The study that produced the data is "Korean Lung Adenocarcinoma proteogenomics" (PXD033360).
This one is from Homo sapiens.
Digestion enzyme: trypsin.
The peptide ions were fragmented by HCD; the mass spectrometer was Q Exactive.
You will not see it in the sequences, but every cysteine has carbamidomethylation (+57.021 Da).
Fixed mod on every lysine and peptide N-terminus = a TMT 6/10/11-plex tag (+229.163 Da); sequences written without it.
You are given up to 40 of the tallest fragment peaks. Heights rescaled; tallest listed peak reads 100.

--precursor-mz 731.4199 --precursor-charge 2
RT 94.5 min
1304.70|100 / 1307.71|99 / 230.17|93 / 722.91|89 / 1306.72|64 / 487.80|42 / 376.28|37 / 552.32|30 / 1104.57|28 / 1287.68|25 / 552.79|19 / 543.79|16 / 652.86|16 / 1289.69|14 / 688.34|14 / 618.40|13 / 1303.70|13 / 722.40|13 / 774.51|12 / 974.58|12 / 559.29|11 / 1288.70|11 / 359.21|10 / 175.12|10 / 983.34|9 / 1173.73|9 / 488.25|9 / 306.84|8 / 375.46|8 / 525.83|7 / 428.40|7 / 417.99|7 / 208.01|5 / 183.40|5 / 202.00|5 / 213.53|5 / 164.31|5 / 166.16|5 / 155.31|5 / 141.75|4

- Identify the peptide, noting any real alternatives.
  EEAERLEK
ID confidence: 95%

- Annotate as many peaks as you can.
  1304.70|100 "?" / 1307.71|99 "?" / 230.17|93 "cleaved tag" / 722.91|89 "precursor-NH3²⁺" / 1306.72|64 "?" / 487.80|42 "y6²⁺" / 376.28|37 "y1" / 552.32|30 "y7²⁺" / 1104.57|28 "?" / 1287.68|25 "?" / 552.79|19 "?" / 543.79|16 "b7²⁺" / 652.86|16 "?" / 1289.69|14 "?" / 688.34|14 "b4" / 618.40|13 "y3" / 1303.70|13 "?" / 722.40|13 "?" / 774.51|12 "y4" / 974.58|12 "y6" / 559.29|11 "b3" / 1288.70|11 "?" / 359.21|10 "b1" / 175.12|10 "?" / 983.34|9 "?" / 1173.73|9 "?" / 488.25|9 "b2" / 306.84|8 "?" / 375.46|8 "?" / 525.83|7 "?" / 428.40|7 "?" / 417.99|7 "?" / 208.01|5 "?" / 183.40|5 "?" / 202.00|5 "?" / 213.53|5 "?" / 164.31|5 "?" / 166.16|5 "?" / 155.31|5 "?" / 141.75|4 "?"

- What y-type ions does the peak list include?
  y1, y3, y4, y6 and y7.

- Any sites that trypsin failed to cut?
  1 missed, following R5.